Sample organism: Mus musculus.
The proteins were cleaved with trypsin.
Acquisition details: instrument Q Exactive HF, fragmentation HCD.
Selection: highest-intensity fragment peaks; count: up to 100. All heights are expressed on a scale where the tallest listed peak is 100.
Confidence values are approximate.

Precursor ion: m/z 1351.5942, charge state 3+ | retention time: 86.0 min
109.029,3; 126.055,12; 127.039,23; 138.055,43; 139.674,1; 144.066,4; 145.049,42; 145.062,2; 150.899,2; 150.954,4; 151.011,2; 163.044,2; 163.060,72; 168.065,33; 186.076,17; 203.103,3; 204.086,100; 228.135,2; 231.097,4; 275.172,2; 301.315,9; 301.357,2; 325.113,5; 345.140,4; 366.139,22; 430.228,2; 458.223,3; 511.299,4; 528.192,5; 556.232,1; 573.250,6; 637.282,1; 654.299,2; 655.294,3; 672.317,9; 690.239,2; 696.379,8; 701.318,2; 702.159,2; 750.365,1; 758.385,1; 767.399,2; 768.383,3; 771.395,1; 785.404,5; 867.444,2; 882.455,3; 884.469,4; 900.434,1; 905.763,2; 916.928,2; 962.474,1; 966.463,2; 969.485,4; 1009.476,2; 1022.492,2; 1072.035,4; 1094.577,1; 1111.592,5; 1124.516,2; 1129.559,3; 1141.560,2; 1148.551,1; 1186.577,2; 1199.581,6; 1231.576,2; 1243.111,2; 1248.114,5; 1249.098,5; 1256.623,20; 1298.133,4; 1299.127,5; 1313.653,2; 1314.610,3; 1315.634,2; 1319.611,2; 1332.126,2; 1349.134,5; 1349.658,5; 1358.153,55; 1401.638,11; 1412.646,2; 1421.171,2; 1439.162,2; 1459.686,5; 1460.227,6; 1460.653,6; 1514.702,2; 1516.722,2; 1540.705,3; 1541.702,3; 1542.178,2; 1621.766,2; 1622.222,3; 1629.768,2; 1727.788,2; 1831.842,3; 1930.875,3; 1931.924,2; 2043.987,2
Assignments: 275.17 (y2 +QK); 511.30 (y4 +HV); 696.38 (y6 +GQ); 882.46 (y7 +W); 969.49 (y8 +S); 1199.58 (y10 +TE); 1314.61 (y11 +D); 1401.64 (y12 +S); 701.32 (y12^2+); 1514.70 (y13 +I); 1141.56 (y20^2+); 231.10 (b2 +TE); 345.14 (b3 +N); 458.22 (b4 +L); 573.25 (b5 +D); 672.32 (b6 +V); 785.40 (b7 +I); 884.47 (b8 +V); 1111.59 (b10 +NI); 1313.65 (b12 +SD); 556.23 (b5-NH3); 654.30 (b6-H2O); 655.29 (b6-NH3); 767.40 (b7-H2O); 768.38 (b7-NH3); 867.44 (b8-NH3); 1094.58 (b10-NH3); 203.10 (a2); 430.23 (a4); 138.06 (oxonium HexNAc fragment); 144.07 (oxonium HexNAc fragment); 168.07 (oxonium HexNAc-2H2O); 186.08 (oxonium HexNAc-H2O); 204.09 (oxonium HexNAc); 366.14 (oxonium HexHexNAc); 528.19 (oxonium Hex2HexNAc); 905.76 (Y1^3+); 1256.62 (Y0^2+); 1358.15 (Y1^2+); 1459.69 (Y2^2+); 1540.71 (Y3^2+); 1621.77 (Y4^2+); 228.14 (internal NL)
Possible sequences:
1. TENLDVIVN(HexNAc2Hex7)ISDTESWGQHVQK, probability 90%
PTMs: an N-glycan of composition HexNAc2Hex7 on N9 | Molecular formula: C166H266N32O84 | Calculated monoisotopic mass: 4051.7527 Da | Intensity explained: 59% | Precursor neutral mass: 4051.761 Da | Residues the ladder does not order: T1-E2, T13-E14, G17-Q18, H19-V20, Q21-K22